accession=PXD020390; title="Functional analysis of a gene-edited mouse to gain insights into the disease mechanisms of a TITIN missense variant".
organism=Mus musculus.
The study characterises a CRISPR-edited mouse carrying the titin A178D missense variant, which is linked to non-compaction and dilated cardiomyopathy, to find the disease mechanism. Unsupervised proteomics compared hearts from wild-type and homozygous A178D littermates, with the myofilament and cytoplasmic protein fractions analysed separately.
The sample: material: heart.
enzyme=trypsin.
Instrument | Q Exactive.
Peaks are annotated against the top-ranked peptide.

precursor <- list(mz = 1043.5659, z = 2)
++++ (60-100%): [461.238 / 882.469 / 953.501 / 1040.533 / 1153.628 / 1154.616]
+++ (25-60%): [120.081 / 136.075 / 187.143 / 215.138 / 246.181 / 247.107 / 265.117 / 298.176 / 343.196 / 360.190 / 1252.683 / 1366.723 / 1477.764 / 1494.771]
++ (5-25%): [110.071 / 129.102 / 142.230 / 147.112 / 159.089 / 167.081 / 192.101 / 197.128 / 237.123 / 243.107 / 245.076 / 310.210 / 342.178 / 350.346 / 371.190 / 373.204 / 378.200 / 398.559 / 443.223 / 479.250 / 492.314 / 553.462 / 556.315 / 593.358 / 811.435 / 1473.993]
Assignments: 147.112 (y(1)); 246.181 (y(2)); 492.314 (y(4)); 593.358 (y(5)); 811.435 (y(7)); 882.469 (y(8)); 953.501 (y(9)); 1040.533 (y(10)); 1153.628 (y(11)); 1252.683 (y(12)); 1366.723 (y(13)); 1494.771 (y(14)); 265.117 (b(2)); 378.200 (b(3)); 479.250 (b(4)); 129.102 (y(1)-H2O); 1477.764 (y(14)-NH3); 247.107 (b(2)-H2O); 360.190 (b(3)-H2O); 461.238 (b(4)-H2O); 237.123 (a(2)); 187.143 (internal TL-CO); 197.128 (internal TL-H2O); 215.138 (internal TL); 243.107 (internal QN); 342.178 (internal QNV); 343.196 (internal TIQ); 120.081 (imm F); 136.075 (imm Y)
First choice: YTLTIQNVLSAASMTFVVK (high)
Calculated monoisotopic mass: 2085.1180 Da
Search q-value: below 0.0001
Protein match: Titin (Ttn, A2ASS6)
Residues: 28044-28062
Taxon: Mus musculus
Precursor neutral mass: 2085.117 Da
Residues whose order the peaks leave open: Y1-T2, S13-M14, F16-V17